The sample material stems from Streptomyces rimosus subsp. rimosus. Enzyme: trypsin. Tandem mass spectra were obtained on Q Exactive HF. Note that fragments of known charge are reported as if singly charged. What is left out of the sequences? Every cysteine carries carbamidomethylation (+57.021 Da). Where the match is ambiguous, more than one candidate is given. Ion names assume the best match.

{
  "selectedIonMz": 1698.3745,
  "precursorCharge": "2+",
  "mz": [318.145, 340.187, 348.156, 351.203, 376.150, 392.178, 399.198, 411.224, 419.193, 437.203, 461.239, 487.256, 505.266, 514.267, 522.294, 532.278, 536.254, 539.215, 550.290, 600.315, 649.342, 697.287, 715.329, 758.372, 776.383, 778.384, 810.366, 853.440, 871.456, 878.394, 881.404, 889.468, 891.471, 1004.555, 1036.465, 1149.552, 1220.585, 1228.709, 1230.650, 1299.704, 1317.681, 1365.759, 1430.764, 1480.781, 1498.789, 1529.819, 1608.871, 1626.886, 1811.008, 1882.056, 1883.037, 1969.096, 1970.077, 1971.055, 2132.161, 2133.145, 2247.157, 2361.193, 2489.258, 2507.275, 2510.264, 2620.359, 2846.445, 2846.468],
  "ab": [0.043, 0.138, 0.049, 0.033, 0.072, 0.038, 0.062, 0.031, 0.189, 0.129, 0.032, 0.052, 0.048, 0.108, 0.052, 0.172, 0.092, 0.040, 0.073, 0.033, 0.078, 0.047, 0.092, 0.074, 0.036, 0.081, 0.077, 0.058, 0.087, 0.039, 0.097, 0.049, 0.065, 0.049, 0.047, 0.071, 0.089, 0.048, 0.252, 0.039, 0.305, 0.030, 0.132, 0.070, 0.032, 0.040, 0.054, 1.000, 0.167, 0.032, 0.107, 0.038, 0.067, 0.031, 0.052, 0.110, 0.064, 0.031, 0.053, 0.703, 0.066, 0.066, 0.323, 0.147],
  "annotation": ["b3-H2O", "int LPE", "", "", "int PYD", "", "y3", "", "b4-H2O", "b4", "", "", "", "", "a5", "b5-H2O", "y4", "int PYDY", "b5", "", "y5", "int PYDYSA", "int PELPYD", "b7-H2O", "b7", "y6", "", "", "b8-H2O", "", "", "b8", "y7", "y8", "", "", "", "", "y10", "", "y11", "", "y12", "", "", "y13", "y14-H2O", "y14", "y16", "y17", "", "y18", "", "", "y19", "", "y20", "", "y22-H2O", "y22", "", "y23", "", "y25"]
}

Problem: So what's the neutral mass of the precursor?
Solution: From (m/z − 1.00728) × 2 we get 3394.734 Da.

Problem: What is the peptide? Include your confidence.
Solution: ATYTLPELPYDYSALAPVISPEIIELHHDK
Reliability: almost certain, 99%
Lower-ranked matches: none close

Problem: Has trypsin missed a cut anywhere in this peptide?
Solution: There are none.

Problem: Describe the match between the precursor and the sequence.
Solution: Taking 1698.3741 as the calculated m/z, the error equals +0.2 ppm.

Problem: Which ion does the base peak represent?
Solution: The peak at m/z 1626.886 is the ion y14, which here means the last 14 residues (PVISPEIIELHHDK), charge 1+.